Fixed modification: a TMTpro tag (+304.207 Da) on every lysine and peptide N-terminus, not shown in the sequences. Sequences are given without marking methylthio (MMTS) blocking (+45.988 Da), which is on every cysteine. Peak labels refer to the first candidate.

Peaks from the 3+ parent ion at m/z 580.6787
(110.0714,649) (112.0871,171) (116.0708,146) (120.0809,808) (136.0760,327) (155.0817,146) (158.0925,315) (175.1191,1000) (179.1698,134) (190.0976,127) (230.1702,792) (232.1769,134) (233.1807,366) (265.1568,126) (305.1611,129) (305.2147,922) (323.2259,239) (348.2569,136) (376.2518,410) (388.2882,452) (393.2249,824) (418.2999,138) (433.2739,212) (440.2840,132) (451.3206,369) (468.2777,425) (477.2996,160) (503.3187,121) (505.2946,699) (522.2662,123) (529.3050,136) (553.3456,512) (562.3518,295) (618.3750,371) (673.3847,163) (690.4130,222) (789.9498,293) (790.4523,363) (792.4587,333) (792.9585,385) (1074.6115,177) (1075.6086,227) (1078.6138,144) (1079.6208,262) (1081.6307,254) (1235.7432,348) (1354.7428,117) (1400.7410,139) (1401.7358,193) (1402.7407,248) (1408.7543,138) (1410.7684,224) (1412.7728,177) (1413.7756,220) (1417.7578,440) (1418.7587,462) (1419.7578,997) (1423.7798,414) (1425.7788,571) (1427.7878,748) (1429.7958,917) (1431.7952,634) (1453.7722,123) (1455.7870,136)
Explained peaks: 112.0871 (immonium R-NH3) | 120.0809 (immonium F) | 158.0925 (y1-NH3) | 175.1191 (y1) | 305.1611 (y2-NH3) | 305.2147 (tag ion) | 348.2569 (a1) | 376.2518 (b1) | 393.2249 (y3) | 477.2996 (a2) | 505.2946 (b2) | 522.2662 (y4) | 553.3456 (b5²⁺) | 618.3750 (y8²⁺) | 673.3847 (b4) | 1235.7432 (y8)
Proposed peptide: AEPAKIEAFR (secure)
Theoretical neutral mass: 1739.0227 Da
Matched intensity: 32%
Bonds covered: 7 of 9
Taxon: Homo sapiens
Neutral mass: 1739.014 Da
Residues whose order the peaks leave open: P3-A4, A8-F9

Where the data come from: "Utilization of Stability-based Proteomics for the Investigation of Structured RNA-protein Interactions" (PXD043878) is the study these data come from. This one is from Homo sapiens. Recorded for this sample: strain: LNCaP; material: nuclear lysate. The proteins were cleaved with trypsin. Mass spectrometer: Orbitrap Exploris 480. Fragmentation method: HCD.